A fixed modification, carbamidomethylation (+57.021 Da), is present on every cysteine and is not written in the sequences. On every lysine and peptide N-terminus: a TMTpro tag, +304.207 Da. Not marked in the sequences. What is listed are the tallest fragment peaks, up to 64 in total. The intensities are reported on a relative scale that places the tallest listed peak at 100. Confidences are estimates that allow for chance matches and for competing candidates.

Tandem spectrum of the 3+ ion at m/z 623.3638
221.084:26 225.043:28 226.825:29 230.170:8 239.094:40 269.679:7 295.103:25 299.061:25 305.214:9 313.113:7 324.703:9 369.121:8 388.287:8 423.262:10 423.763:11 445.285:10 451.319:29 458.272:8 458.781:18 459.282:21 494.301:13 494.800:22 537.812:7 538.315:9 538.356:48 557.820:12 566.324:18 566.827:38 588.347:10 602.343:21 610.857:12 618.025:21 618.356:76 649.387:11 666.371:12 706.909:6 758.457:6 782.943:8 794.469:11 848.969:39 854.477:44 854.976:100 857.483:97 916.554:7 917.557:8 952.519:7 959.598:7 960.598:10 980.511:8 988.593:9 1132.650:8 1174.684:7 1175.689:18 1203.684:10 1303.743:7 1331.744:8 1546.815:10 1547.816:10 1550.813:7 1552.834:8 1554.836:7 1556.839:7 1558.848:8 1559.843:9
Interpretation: REIAAAASGAQSK
Estimated confidence: very high, 99%
Precursor error: -4.1 ppm
Share of listed intensity explained: 21%
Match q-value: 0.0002
Organism: Bdellovibrio bacteriovorus
Neutral mass: 1867.070 Da
Order not shown by the fragments: R1-A5, A10-Q11
Assigned peaks:
221.084 26 unassigned
225.043 28 unassigned
226.825 29 unassigned
230.170 8 unassigned
239.094 40 unassigned
269.679 7 y2++
295.103 25 unassigned
299.061 25 unassigned
305.214 9 tag ion
313.113 7 unassigned
324.703 9 y3-H2O++
369.121 8 unassigned
388.287 8 unassigned
423.262 10 b5++
423.763 11 b5++ iso1
445.285 10 unassigned
451.319 29 y1
458.272 8 unassigned
458.781 18 b6++
459.282 21 b6++ iso1
494.301 13 b7++
494.800 22 unassigned
537.812 7 b8++
538.315 9 b8++ iso1
538.356 48 y2
557.820 12 unassigned
566.324 18 b9++
566.827 38 unassigned
588.347 10 unassigned
602.343 21 unassigned
610.857 12 unassigned
618.025 21 unassigned
618.356 76 unassigned
649.387 11 y3-NH3
666.371 12 unassigned
706.909 6 unassigned
758.457 6 unassigned
782.943 8 unassigned
794.469 11 y5
848.969 39 unassigned
854.477 44 unassigned
854.976 100 unassigned
857.483 97 unassigned
916.554 7 b6
917.557 8 b6 iso1
952.519 7 unassigned
959.598 7 unassigned
960.598 10 unassigned
980.511 8 unassigned
988.593 9 unassigned
1132.650 8 unassigned
1174.684 7 unassigned
1175.689 18 unassigned
1203.684 10 unassigned
1303.743 7 unassigned
1331.744 8 unassigned
1546.815 10 unassigned
1547.816 10 unassigned
1550.813 7 unassigned
1552.834 8 unassigned
1554.836 7 unassigned
1556.839 7 unassigned
1558.848 8 unassigned
1559.843 9 unassigned

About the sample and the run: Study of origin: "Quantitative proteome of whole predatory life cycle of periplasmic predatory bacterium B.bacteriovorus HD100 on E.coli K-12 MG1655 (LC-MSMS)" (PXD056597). The analysed material came from Bdellovibrio bacteriovorus HD100. The sample: strain: HD100 and K-12 MG1655; material: cell pellet; genotype: wild type; medium: Ca/HEPES buffer. Protein digestion was performed with trypsin. Recorded on Orbitrap Fusion Lumos.